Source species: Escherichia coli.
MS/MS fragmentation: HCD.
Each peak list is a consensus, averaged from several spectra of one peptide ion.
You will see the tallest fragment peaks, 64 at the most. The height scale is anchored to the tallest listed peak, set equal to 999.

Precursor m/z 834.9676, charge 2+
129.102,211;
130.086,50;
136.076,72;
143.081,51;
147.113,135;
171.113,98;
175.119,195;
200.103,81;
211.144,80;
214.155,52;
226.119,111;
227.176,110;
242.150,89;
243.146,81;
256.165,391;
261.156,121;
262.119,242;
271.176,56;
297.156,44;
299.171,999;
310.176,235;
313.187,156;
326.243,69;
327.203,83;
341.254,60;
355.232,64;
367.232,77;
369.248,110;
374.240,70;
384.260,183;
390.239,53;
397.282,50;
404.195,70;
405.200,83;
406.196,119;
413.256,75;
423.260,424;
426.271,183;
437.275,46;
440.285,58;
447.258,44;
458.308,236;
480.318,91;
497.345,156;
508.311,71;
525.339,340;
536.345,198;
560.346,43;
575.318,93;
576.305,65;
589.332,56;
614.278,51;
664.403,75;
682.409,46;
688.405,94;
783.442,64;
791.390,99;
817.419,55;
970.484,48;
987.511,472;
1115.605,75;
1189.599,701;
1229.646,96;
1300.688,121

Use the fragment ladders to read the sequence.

The precursor at m/z 834.9676, charge 2+, has a neutral mass of 1667.921 Da.

y ladder, starting at 19.018 for water plus a proton, read from the C-terminus:
y1 147.113: +128.095 = K
y2 261.156: +114.043 = N
y3 374.240: +113.084 = L/I
y5 576.305: +202.065 = tentatively A + M, or C + V, or D + S, order unknown
y7 791.390: +215.085 = tentatively N + T, or Q + S, order unknown
y9 987.511: +196.121 = tentatively P + V, order unknown
y10 1115.605: +128.094 = K
y11 1229.646: +114.041 = N
y12 1300.688: +71.042 = A
Subtract the last y ion from the whole peptide (MH+): 368.24 = a gap that this step does not resolve

b ladder, starting at 1.007 for a proton, read from the N-terminus:
b2 143.081: +142.074 = possibly A + A
b3 256.165: +113.084 = L/I
b4 369.248: +113.083 = L/I
b5 440.285: +71.037 = A

Result: [gap 142.074]LLANK[gap 196.121][gap 215.085][gap 202.065]LNK, incomplete where a mass is shown. Leu and Ile weigh the same, so both are written L.

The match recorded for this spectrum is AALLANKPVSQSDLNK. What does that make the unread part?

Gap 142.074 -> AA (142.074)
Gap 196.121 -> PV (196.121)
Gap 215.085 -> SQ (215.091)
Gap 202.065 -> SD (202.059)
The whole peptide comes to 1667.921 Da, against 1667.921 measured.

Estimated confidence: 0.99
Identified fragments: 147.11 y1; 261.16 y2; 374.24 y3; 576.31 y5; 791.39 y7; 987.51 y9; 1115.61 y10; 1229.65 y11; 1300.69 y12; 143.08 b2; 256.17 b3; 369.25 b4; 440.29 b5; 390.24 b8^2+; 129.10 y1-H2O; 130.09 y1-NH3; 243.15 y2-H2O; 970.48 y9-NH3; 341.25 a4; 299.17 LAN internal; 614.28 PVSQSD internal